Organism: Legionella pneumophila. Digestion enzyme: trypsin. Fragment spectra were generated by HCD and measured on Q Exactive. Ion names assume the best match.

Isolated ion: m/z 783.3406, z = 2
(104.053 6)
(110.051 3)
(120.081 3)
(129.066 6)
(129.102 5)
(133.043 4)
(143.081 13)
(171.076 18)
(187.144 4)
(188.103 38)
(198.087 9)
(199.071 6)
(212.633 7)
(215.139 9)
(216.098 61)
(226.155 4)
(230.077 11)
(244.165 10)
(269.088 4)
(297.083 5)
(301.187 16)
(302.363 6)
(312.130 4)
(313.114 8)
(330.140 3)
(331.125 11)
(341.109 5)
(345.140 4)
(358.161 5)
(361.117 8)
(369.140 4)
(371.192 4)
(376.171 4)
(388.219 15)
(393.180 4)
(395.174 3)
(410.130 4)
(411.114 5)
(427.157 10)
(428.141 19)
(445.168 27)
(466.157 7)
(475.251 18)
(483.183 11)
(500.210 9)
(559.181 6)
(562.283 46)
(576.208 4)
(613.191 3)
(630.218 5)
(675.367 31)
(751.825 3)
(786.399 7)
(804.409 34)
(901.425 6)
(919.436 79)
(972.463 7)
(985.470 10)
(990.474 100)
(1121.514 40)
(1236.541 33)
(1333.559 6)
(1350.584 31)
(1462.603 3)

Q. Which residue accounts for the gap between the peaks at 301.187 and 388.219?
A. The gap equals 87.032 and corresponds to serine (S), which has a residue mass of 87.032.

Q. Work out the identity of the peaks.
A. {"y2 +PK": 244.165, "y3 +G": 301.187, "y4 +S": 388.219, "y5 +S": 475.251, "y6 +S": 562.283, "y7 +L": 675.367, "y8 +E": 804.409, "y9 +D": 919.436, "y10 +A": 990.474, "y11 +M": 1121.514, "y12 +D": 1236.541, "y13 +N": 1350.584, "b2 +NT": 216.098, "b3 +N": 330.140, "b4 +D": 445.168, "b5 +M": 576.208, "y1-18": 129.102, "y2-18": 226.155, "y4-17": 371.192, "y8-18": 786.399, "y9-18": 901.425, "y10-18": 972.463, "y13-17": 1333.559, "b2-18": 198.087, "b2-17": 199.071, "b3-18": 312.130, "b3-17": 313.114, "b4-18": 427.157, "b4-17": 428.141, "b5-17": 559.181, "b6-17": 630.218, "a2": 188.103, "int. ND": 230.077, "int. TND": 331.125, "int. DEL": 358.161, "int. NDM": 361.117, "imm M": 104.053}

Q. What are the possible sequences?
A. NTNDMADELSSSGPK
Confidence: 99%

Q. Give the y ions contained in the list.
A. y2, y3, y4, y5, y6, y7, y8, y9, y10, y11, y12 and y13.

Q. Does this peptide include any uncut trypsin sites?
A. Zero missed sites.